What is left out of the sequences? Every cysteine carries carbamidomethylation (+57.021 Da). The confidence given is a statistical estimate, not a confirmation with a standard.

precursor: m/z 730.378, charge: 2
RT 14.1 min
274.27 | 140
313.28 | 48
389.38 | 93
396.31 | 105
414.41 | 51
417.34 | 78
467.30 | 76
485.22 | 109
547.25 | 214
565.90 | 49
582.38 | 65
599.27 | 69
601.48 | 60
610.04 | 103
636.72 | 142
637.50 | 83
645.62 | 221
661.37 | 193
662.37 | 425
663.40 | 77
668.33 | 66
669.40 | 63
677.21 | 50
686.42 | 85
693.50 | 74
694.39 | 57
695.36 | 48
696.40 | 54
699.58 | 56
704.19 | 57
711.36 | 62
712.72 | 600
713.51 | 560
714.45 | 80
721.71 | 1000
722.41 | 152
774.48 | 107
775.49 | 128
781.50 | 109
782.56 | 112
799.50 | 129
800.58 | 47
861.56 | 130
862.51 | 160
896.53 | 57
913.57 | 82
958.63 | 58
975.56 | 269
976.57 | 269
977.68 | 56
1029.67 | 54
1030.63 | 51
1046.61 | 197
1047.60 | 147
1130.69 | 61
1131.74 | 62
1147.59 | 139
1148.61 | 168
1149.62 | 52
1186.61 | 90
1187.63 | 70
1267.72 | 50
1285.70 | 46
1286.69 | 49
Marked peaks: [(721.71, "prec-18^2+"), (975.56, "y9"), (645.62, "y13^2+"), (547.25, "y5"), (1046.61, "y10"), (661.37, "y6"), (1047.60, "y10 isotope"), (274.27, "y2"), (1147.59, "y11"), (861.56, "y8"), (799.50, "b9"), (782.56, "b9-17"), (485.22, "b6"), (781.50, "b9-18"), (774.48, "y7"), (396.31, "b5-18"), (610.04, "y12^2+"), (389.38, "y3"), (1186.61, "b13"), (686.42, "b8"), (913.57, "b10"), (467.30, "b6-18"), (1187.63, "b13 isotope"), (599.27, "b7"), (668.33, "b8-18"), (582.38, "b7-17"), (1130.69, "y11-17"), (896.53, "b10-17"), (414.41, "b5"), (1267.72, "b14-18"), (313.28, "b4"), (800.58, "b9 isotope"), (1285.70, "b14")]
Assignment: VAAATANSLNGTDVR
Confidence: 0.99
Mods: none
Calculated mass: 1458.7427 Da
Bonds covered: 12 of 14
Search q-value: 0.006
Source protein: Hypothetical_protein_-_conserved (LINF_250026200, A0A6L0XFI3)
Residues: 84-98
Cleavage: one end was not made by the enzyme
Stretches of unproven order: V1-A2, G11-T12

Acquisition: Species: Leishmania infantum. Recorded for this sample: material: promastigote cells; genotype: 3xmyc-mCherry::SKP1 tagged; treatment: anti-myc pull-down, bait SKP1; extract: anti-myc immunoprecipitate, on-bead tryptic digest. The proteins underwent trypsin digestion. Fragment spectra were generated by CID and measured on LTQ Orbitrap Velos. Low-resolution MS/MS; allow 0.5 m/z on fragment masses.